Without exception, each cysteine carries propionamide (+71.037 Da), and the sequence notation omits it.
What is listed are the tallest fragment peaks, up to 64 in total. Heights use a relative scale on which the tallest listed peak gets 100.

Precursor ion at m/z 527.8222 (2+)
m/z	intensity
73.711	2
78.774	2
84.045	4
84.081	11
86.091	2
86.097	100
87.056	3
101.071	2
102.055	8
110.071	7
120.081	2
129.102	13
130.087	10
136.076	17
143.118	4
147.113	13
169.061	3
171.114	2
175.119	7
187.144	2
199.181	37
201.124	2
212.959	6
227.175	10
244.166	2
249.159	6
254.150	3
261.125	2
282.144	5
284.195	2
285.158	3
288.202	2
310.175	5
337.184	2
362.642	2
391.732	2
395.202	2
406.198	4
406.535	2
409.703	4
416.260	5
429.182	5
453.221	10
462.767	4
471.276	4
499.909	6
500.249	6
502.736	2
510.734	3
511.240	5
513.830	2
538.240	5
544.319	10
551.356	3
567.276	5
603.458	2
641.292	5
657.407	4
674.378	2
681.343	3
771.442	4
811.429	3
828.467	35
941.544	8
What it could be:
#1 ILGNLQQLR - 0.99
Error: +0.3 ppm
Cleavages seen: 8 of 8
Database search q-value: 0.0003
Protein match: Patatin like phospholipase domain containing 6 (PNPLA6, F1MJZ8)
Species: Bos taurus
Measured neutral mass: 1053.630 Da
Interpreted peaks: [(84.05, "immonium Q-NH3"), (86.10, "immonium L/I"), (87.06, "immonium N"), (101.07, "immonium Q"), (143.12, "internal-LG-CO"), (171.11, "internal-LG"), (175.12, "y1"), (199.18, "a2"), (227.18, "b2"), (284.20, "b3"), (285.16, "internal-LGN"), (288.20, "y2"), (416.26, "y3"), (462.77, "y8-NH3 2+"), (471.28, "y8 2+"), (544.32, "y4"), (657.41, "y5"), (771.44, "y6"), (811.43, "y7-NH3"), (828.47, "y7"), (941.54, "y8")]

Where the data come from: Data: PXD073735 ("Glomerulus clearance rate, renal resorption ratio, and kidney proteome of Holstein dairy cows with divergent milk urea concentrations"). Source organism: Bos taurus. The sample: strain: German Holstein; material: kidney cortex and medulla; medium: total mixed ration, 15% crude protein. Digestion: trypsin. MS/MS acquired on Q Exactive HF.